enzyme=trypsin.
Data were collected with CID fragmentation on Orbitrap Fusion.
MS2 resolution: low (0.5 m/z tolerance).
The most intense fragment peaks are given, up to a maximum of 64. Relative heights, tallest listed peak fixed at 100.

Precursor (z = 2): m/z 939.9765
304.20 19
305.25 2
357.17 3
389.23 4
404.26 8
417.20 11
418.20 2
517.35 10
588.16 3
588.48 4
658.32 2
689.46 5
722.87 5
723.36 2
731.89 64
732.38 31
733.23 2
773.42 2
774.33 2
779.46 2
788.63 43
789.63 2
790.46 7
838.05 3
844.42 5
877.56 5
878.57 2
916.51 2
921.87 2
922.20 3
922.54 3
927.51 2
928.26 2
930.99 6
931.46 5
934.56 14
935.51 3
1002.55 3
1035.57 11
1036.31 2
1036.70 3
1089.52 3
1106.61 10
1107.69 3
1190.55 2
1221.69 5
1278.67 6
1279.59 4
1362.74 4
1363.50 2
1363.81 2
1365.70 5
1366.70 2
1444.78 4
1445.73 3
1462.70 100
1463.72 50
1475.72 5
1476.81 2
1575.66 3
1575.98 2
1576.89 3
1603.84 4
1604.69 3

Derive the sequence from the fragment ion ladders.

The precursor has m/z 939.9765 and charge 2+, which gives a neutral mass of 1877.938 Da.

y ladder as read from the C-terminus, with water plus a proton (19.018) as the base:
y ion 404.26: +385.24 = a stretch that the mass alone does not identify
y ion 517.35: +113.09 = L/I
y ion 588.48: +71.13 = A
y ion 689.46: +100.98 = T
y ion 790.46: +101.00 = T
y ion 877.56: +87.10 = S
y ion 934.56: +57.00 = G
y ion 1035.57: +101.01 = T
y ion 1106.61: +71.04 = A
y ion 1221.69: +115.08 = D
y ion 1278.67: +56.98 = G
y ion 1365.70: +87.03 = S
y ion 1462.70: +97.00 = P
Step from the final y ion to the whole peptide (MH+): 416.25 = a stretch that the mass alone does not identify

b series, read from the N-terminus, starting from a proton (1.007):
b ion 304.20: +303.19 = possibly F + R, or M(+15.99) + R (order not shown)
b ion 417.20: +113.00 = L/I
b ion 658.32: +241.12 = possibly K/Q + L/I (order not shown)
b ion 844.42: +186.10 = possibly W, or A + D, or E + G, or S + V (order not shown)
b ion 1002.55: +158.13 = possibly A + S, or G + T (order not shown)
b ion 1089.52: +86.97 = S
b ion 1190.55: +101.03 = T
b ion 1362.74: +172.19 = possibly A + T, or D + G (order not shown)
b ion 1475.72: +112.98 = L/I
b ion 1603.84: +128.12 = K/Q
From the last b ion to the whole peptide (MH+ - H2O): 257.10 = possibly A + W, or C(+57.02) + P, or E + K/Q, or R + T (order not shown)

Reading, N- to C-terminus: {303.19}LPSGDATGSTTAL(K/Q){257.10} (unresolved stretches are given as masses). Mass does not tell L from I, so L stands for either.

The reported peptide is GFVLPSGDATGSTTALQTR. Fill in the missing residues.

- GFV: calculated 303.158, observed 303.19
- TR: calculated 257.149, observed 257.10
Its calculated mass is 1877.948 Da, and the precursor gives 1877.938.

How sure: very high
Peak labels: 404.26 is y3; 517.35 is y4; 588.48 is y5; 689.46 is y6; 790.46 is y7; 877.56 is y8; 934.56 is y9; 1035.57 is y10; 1106.61 is y11; 1221.69 is y12; 1278.67 is y13; 1365.70 is y14; 1462.70 is y15; 731.89 is y15 2+; 788.63 is y16 2+; 838.05 is y17 2+; 304.20 is b3; 417.20 is b4; 658.32 is b7; 844.42 is b9; 1002.55 is b11; 1089.52 is b12; 1190.55 is b13; 1362.74 is b15; 1475.72 is b16; 1603.84 is b17; 916.51 is y9-H2O; 1444.78 is y15-H2O; 779.46 is y16-H2O 2+; 927.51 is b10-H2O; 389.23 is a4; 930.99 is prec-H2O 2+; 418.20 is b4 13C; 878.57 is y8 13C; 935.51 is y9 13C; 1107.69 is y11 13C; 1279.59 is y13 13C; 1366.70 is y14 13C; 1463.72 is y15 13C; 1476.81 is b16 13C; 1604.69 is b17 13C